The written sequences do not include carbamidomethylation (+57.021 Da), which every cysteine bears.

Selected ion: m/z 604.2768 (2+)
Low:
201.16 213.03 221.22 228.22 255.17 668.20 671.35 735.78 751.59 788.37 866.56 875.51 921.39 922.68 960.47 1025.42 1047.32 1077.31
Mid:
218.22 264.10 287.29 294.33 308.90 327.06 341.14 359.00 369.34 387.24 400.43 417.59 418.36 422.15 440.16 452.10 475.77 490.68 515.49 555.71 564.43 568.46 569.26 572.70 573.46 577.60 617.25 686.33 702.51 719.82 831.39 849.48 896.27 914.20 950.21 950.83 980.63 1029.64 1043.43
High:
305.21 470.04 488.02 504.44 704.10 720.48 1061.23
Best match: [+27.9949]-DNTEESPIFK (90%)
Modified residues: formylation on the N-terminus | Molecular formula: C52H78N12O21 | Precursor mass error: -1.2 ppm | Share of listed intensity explained: 57% | Backbone bonds with an ion: 7 of 9 | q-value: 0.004 | Taxon: Bacillus subtilis | Order not fixed by the main ion series: D1-N2, P7-I8
Fragment annotation: 287.29 (y5-18^2); 294.33 (y2); 341.14 (b3-18); 359.00 (b3); 470.04 (b4-18); 475.77 (y8^2); 488.02 (b4); 504.44 (y4); 617.25 (b5); 686.33 (b6-18); 704.10 (b6); 720.48 (y6); 831.39 (y7-18); 849.48 (y7); 896.27 (b8-18); 914.20 (b8); 1043.43 (b9-18); 1061.23 (b9)

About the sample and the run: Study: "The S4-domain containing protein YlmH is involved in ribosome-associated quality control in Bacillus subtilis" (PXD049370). Sample species: Bacillus subtilis subsp. subtilis str. 168. Recorded for this sample: strain: 168; material: cells; medium: LB; extract: anti-FLAG affinity pull-down, in-gel tryptic digest. Proteins were cut into peptides with trypsin. Instrument for these spectra: Q Exactive Plus. Fragment m/z values are accurate only to about 0.5.